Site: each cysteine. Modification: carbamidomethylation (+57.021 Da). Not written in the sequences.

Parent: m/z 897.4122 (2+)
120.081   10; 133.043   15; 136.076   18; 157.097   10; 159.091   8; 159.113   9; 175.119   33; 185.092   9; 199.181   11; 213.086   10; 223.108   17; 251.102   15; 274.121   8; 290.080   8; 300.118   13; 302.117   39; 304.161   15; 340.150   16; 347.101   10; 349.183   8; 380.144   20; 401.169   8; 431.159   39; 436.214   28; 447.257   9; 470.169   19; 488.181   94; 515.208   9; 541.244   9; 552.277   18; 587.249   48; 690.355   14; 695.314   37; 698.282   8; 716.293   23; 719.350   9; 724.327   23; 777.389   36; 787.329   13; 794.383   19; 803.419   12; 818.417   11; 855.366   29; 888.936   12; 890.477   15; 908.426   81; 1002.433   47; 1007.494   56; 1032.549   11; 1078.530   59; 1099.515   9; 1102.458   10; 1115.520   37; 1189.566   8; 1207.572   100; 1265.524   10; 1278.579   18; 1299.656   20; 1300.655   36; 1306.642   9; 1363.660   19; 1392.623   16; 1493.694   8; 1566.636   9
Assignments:
y1 175.12
y3 349.18
y4 436.21
y6 695.31
y7 794.38
y8 908.43
y9 1007.49
y10 1078.53
y11 1207.57
y12 1306.64
y13 1363.66
b2 302.12
b3 431.16
b4 488.18
b5 587.25
b6 716.29
b7 787.33
b10 1099.52
y11-H2O 1189.57
b4-H2O 470.17
b6-H2O 698.28
a2 274.12
int(GV) 157.10
int(CE) 290.08
int(CEG) 347.10
imm C(cam) 133.04
What it could be:
1. [Formyl]-LCEGVEAVNVCVSSSR 90%
PTMs: formylation on the N-terminus | Molecular formula: C71H120N22O28S2 | Calculated monoisotopic mass: 1792.8084 Da | Error: +0.8 ppm | Explained intensity: 57% | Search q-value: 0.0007 | Protein: Keratin, type II cuticular Hb3 (KRT83, P78385) | Residues: 422-437 | Neutral mass: 1792.810 Da

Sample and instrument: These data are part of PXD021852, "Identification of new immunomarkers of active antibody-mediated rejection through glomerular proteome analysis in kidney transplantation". Origin (species): Homo sapiens. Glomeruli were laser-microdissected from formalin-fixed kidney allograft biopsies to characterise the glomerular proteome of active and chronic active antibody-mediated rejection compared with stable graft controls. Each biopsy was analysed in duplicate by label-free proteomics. The sample: material: laser-microdissected glomeruli from FFPE kidney allograft biopsy. The protease used was trypsin. Measured on Orbitrap Fusion Lumos.